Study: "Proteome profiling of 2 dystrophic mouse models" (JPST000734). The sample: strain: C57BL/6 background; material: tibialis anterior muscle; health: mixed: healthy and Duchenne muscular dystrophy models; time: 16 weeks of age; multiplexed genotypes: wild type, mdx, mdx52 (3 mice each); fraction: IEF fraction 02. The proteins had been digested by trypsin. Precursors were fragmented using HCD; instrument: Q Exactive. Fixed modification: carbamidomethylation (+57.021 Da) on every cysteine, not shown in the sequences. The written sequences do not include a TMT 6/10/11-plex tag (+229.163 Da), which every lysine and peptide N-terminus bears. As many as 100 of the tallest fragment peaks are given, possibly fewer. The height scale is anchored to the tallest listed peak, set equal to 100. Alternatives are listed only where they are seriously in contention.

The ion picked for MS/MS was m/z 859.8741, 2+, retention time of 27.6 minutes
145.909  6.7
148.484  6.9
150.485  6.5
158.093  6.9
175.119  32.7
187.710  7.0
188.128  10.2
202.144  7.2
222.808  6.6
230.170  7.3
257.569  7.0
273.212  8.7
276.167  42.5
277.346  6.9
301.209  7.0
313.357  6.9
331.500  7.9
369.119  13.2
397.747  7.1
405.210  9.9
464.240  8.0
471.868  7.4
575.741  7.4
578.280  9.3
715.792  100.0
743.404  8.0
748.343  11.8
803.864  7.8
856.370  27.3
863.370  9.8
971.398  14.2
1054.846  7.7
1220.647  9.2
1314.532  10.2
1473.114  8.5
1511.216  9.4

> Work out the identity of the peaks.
[(276.167, "y2"), (175.119, "y1"), (856.370, "b5"), (971.398, "b6"), (748.343, "y6"), (1314.532, "b9"), (405.210, "y3"), (863.370, "y7"), (578.280, "b3"), (273.212, "a1"), (464.240, "b2"), (230.170, "cleaved tag"), (301.209, "b1"), (158.093, "y1-NH3")]

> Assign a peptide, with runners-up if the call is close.
AM(+31.99)NYDDEVDETR, probability 90%

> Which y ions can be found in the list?
y1, y2, y3, y6 and y7.

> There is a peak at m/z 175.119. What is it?
The peak at m/z 175.119 belongs to y1, i.e. the last residue (R), charge 1+.

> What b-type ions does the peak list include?
b1, b2, b3, b5, b6 and b9.